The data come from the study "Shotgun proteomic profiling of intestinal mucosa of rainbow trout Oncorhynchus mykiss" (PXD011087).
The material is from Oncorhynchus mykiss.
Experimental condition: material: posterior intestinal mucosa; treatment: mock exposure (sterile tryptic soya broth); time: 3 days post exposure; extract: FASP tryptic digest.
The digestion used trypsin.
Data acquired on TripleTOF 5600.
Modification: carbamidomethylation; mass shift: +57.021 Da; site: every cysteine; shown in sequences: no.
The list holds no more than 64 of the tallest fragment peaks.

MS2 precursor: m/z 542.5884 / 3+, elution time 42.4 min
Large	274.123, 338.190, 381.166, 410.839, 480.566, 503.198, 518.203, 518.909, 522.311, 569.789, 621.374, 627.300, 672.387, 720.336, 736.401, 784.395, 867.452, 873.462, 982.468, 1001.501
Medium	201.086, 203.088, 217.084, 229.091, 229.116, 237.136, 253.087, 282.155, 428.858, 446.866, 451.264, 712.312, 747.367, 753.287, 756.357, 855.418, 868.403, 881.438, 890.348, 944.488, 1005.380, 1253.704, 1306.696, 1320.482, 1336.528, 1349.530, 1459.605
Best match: ADWDHGAHDVALYR, probability 99%
Monoisotopic mass: 1624.7383 Da | Mass error: +3.1 ppm | Share of listed intensity explained: 55% | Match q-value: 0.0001 | Protein match: Collagen alpha-1(XII) chain (LOC110498058, A0A8C7NZF2) | Species: Oncorhynchus mykiss | Order not shown by the fragments: L12-R14
Fragment ions: {"451.264": "y3", "522.311": "y4", "621.374": "y5", "736.401": "y6", "873.462": "y7", "944.488": "y8", "1001.501": "y9", "569.789": "y10^2", "627.300": "y11^2", "720.336": "y12^2", "480.566": "y12^3", "518.909": "y13^3", "753.287": "b7", "890.348": "b8", "1005.380": "b9", "503.198": "b9^2"}